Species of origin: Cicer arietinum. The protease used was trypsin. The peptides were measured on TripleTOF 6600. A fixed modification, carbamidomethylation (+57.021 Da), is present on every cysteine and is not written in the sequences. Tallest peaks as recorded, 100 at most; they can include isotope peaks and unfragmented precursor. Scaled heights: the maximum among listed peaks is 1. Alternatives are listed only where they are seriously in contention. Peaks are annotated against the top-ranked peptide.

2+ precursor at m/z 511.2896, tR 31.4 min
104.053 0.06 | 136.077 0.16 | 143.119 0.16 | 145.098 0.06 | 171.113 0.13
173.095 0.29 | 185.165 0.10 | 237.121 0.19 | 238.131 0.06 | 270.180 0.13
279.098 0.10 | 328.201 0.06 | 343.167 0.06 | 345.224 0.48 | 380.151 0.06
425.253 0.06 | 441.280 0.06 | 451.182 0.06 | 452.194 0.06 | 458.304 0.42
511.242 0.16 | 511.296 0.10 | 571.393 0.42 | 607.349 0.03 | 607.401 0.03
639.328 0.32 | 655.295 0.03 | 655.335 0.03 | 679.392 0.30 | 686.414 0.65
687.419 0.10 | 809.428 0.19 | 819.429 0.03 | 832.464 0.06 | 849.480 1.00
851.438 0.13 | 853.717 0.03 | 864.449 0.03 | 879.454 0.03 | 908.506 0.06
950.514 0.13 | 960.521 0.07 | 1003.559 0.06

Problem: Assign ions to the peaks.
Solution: 345.224: y3, 458.304: y4, 571.393: y5, 686.414: y6, 849.480: y7, 425.253: y7^2, 950.514: y8, 173.095: b2, 451.182: b4, 328.201: y3-17, 441.280: y4-17, 832.464: y7-17, 145.098: a2, 143.119: internal-LG-28, 171.113: internal-LG, 279.098: internal-YD, 136.077: imm Y, 687.419: y6 iso1

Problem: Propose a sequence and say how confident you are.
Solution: ATYDLLGLR
Confidence in the match: confident

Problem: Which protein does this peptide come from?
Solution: Obg-like ATPase 1 (LOC101495333, A0A1S2Z8L0), residues 329 to 337.

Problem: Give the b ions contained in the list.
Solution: b2 and b4.

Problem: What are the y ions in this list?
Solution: y3, y4, y5, y6, y7 and y8.